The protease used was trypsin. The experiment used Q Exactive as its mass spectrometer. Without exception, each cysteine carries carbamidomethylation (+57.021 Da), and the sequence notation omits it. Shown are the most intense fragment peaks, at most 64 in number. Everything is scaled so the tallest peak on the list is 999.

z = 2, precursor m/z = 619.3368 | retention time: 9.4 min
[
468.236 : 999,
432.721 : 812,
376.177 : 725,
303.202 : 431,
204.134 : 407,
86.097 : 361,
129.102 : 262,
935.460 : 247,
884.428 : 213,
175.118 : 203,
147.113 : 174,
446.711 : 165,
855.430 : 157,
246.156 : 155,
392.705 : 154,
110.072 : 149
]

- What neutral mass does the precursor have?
  The calculation (m/z − 1.00728) × 2 returns 1236.659 Da.

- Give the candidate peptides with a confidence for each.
  RQAEEHLAVGK
Probability correct: 0.99

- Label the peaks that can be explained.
  468.236	b8++
432.721	b7++
376.177	b6++
303.202	y3+
204.134	y2+
86.097	immonium L/I
129.102	y1-H2O+
935.460	b8+
147.113	y1+
110.072	immonium H

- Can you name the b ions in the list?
  b6, b7 and b8.

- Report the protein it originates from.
  Tetratricopeptide repeat protein (MXAN_5319, Q1D1K3), residues 395 to 405.

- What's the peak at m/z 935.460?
  The ion b8+ gives the peak at m/z 935.460; it corresponds to the first 8 residues (RQAEEHLA), charge 1+.

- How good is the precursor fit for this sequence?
  Calc. m/z 619.3360, error +1.3 ppm.